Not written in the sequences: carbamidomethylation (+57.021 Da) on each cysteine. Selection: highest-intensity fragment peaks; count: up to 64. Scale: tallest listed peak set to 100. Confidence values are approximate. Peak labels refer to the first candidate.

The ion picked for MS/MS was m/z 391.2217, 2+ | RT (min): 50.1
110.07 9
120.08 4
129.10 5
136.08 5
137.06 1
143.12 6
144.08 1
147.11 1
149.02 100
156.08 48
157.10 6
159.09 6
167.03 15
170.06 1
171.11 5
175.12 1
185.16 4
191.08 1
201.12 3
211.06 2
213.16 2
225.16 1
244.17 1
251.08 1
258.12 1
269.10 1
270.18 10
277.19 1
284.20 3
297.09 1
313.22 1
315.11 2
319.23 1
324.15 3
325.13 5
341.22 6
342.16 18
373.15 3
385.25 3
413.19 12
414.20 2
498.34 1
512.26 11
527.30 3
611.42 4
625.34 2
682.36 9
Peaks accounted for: 110.07: H immonium | 129.10: a2 | 143.12: int GI-CO | 156.08: y1 | 157.10: b2 | 159.09: W immonium | 171.11: int GI | 185.16: int IV-CO | 213.16: int IV | 258.12: int AW | 270.18: b3 | 284.20: int IVA | 324.15: y2-H2O | 341.22: int GIVA | 342.16: y2 | 413.19: y3 | 512.26: y4 | 625.34: y5 | 682.36: y6
Peptide: VGIVAWH
Confidence: firm
Lower-ranked matches: n/a
Molecular formula: C38H56N10O8 | Calculated mass: 780.4283 Da | Error: +0.8 ppm | Share of listed intensity explained: 50% | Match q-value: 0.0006 | Residues the ladder does not order: none

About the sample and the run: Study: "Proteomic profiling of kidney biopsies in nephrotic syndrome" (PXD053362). The sample material stems from Homo sapiens. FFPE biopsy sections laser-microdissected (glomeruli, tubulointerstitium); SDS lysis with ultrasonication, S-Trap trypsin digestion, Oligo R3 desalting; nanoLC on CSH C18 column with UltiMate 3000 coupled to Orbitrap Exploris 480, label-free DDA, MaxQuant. The peptides come from proteins digested with trypsin. For these measurements the instrument was Orbitrap Exploris 480 and fragmentation was done by HCD.